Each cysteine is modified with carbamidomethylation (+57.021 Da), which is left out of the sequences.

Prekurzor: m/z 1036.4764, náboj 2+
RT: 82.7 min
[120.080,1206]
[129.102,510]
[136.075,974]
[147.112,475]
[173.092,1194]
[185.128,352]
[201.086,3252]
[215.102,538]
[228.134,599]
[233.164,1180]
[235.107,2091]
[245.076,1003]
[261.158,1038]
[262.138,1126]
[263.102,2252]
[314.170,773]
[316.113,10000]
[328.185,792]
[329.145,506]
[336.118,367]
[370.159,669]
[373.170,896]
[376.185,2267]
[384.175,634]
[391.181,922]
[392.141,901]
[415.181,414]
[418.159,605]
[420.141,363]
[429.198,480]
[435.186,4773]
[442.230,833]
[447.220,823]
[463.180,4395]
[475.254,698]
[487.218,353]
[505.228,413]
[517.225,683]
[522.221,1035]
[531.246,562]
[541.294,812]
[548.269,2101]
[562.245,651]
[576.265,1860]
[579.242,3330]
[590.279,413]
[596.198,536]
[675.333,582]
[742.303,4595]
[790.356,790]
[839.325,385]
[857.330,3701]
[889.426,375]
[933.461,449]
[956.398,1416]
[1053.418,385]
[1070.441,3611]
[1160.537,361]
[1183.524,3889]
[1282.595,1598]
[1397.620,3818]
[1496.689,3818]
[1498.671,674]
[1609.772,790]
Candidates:
- AEDFIVDVINVDYGMEDK (99%)
Mods: none
Chemical formula: C91H138N20O33S
Mass error: -3.5 ppm
Cleavages seen: 16 of 17
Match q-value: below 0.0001
From protein: Deoxynucleoside triphosphate triphosphohydrolase SAMHD1 (Samhd1, Q60710)
Location: 537-554
Stretches of unproven order: A1-E2
Peak annotations: y1+ +K (147.112); y2+ +D (262.138); y3+ +E (391.181); y4+ +M (522.221); y5+ +G (579.242); y6+ +Y (742.303); y7+ +D (857.330); y8+ +V (956.398); y9+ +N (1070.441); y10+ +I (1183.524); y11+ +V (1282.595); y12+ +D (1397.620); y13+ +V (1496.689); y14+ +I (1609.772); b2+ +AE (201.086); b3+ +D (316.113); b4+ +F (463.180); b5+ +I (576.265); b6+ +V (675.333); b7+ +D (790.356); b8+ +V (889.426); y1-H2O+ (129.102); y3-H2O+ (373.170); y7-H2O+ (839.325); y9-NH3+ (1053.418); a2+ (173.092); a4+ (435.186); a5+ (548.269); int VD (215.102); int IN (228.134); int FI-CO (233.164); int DF-CO (235.107); int ED (245.076); int FI (261.158); int DF (263.102); int VDV (314.170); int IVD (328.185); int NVD (329.145); int DYG (336.118); int DFI (376.185); int EDF (392.141); int DVIN (442.230); int DFIV (475.254); int EDFI (505.228); immonium F (120.080); immonium Y (136.075)

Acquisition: Sample species: Mus musculus. Conditions of this sample: material: male germ cells; fraction: fraction 1. Proteolysis: trypsin. Spectra were recorded on Q Exactive HF using HCD fragmentation.